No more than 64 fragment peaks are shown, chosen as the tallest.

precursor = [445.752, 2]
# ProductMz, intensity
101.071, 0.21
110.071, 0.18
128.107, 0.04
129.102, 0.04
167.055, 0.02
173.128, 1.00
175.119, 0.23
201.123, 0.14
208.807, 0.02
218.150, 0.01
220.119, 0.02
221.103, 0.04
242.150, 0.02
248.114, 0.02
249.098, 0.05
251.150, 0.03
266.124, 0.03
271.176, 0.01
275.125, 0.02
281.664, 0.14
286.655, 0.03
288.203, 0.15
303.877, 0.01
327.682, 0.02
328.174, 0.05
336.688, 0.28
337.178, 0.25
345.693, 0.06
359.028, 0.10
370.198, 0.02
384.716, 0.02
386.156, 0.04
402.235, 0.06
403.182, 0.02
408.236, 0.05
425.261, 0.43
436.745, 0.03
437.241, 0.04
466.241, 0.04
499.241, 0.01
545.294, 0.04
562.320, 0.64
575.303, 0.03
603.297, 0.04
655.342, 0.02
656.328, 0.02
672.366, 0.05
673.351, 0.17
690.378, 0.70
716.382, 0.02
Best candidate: SIQHHLR
Estimated confidence: near certain, 99%
Could also be: none found
Molecular formula: C38H63N15O10 | Explained intensity: 83% | Cleavages seen: 6 of 6 | Protein's organism: Homo sapiens | Residues whose order the peaks leave open: none
Interpreted peaks: a2 173.128; y5 690.378; y4 562.320; y3 425.261; y5-NH3++ 337.178; y1 175.119; imm(Q) 101.071; imm(H) 110.071; y5-NH3 673.351; y2 288.203; y4++ 281.664; b2 201.123; y5++ 345.693; y6++ 402.235; y3-NH3 408.236; y4-NH3 545.294; b4 466.241; b5 603.297; parent-NH3++ 437.241; a5 575.303; int(QH) 266.124; parent-H2O++ 436.745; int(HL) 251.150; int(HH) 275.125; int(QHH) 403.182; b6 716.382; int(IQ) 242.150; y2-NH3 271.176

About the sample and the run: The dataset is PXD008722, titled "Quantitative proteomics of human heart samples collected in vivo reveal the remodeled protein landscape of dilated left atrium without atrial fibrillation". Source species: Homo sapiens. The sample: material: right atrium biopsy; clinical group: mitral valve regurgitation; fraction: 5. Protease for the digest: trypsin. MS2 spectra: HCD, acquired on Q Exactive.